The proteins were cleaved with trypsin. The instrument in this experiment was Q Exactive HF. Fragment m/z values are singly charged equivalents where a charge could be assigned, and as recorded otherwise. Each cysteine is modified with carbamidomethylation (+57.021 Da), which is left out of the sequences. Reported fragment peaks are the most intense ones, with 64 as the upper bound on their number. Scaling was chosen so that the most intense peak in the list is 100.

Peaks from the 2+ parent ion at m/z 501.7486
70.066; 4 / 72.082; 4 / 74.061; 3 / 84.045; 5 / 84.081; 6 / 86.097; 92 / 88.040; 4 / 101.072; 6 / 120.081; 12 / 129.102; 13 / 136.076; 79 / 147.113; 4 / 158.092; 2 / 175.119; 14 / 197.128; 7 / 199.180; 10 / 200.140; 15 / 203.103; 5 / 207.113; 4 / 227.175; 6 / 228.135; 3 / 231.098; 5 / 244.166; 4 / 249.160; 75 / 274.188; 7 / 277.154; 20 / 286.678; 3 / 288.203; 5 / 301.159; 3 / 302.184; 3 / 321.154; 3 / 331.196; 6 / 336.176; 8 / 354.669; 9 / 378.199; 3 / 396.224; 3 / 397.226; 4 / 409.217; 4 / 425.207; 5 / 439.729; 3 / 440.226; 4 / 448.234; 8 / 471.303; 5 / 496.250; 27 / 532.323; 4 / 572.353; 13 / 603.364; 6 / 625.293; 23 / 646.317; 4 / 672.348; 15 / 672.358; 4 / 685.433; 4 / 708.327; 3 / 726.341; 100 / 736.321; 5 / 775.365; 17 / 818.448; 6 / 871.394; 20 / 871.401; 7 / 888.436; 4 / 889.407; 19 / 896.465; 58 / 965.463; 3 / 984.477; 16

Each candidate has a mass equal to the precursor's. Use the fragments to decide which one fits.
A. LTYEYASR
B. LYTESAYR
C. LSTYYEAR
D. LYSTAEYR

B
Series b and y, matched ions: 5 for A, 8 for B, 2 for C and 4 for D.

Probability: 99%
Fragment ions:
immonium T 74.061
immonium E-H2O 84.045
immonium L/I 86.097
immonium Y 136.076
y1-NH3 158.092
y1 175.119
int TE-CO 203.103
int TE 231.098
a2 249.160
b2 277.154
y2-NH3 321.154
y6-H2O++ 354.669
b3 378.199
y3 409.217
y4 496.250
y5 625.293
y6-H2O 708.327
y6 726.341
y7-H2O 871.394
y7 889.407